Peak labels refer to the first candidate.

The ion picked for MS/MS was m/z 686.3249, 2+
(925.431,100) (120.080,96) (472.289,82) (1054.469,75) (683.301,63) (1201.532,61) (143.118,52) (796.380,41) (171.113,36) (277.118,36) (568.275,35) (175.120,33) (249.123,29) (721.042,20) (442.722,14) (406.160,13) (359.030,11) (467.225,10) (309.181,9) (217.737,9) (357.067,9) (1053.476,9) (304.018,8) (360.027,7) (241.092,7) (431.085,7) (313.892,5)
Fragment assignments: 120.080: immonium F, 143.118: a2, 171.113: b2, 175.120: y1, 249.123: int. FE-28, 277.118: int. FE, 406.160: int. FEE, 467.225: y3, 568.275: y4, 683.301: y5, 796.380: y6, 925.431: y7, 1054.469: y8, 1201.532: y9
Best candidate: AVFEEIDTYER
Posterior probability: 0.99
Mods: none
Elemental formula: C61H90N14O22
Calculated monoisotopic mass: 1370.6354 Da
Share of listed intensity explained: 77%
Bond coverage: 8 of 10
Organism: Homo sapiens
Order not fixed by the main ion series: A1-V2, Y9-E10

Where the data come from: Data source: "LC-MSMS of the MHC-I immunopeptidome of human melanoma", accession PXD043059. The sample is from Homo sapiens. Recorded for this sample: extract: MHC class I immunoprecipitated peptides. The experiment did not involve protease digestion of the sample. Which instrument? orbitrap.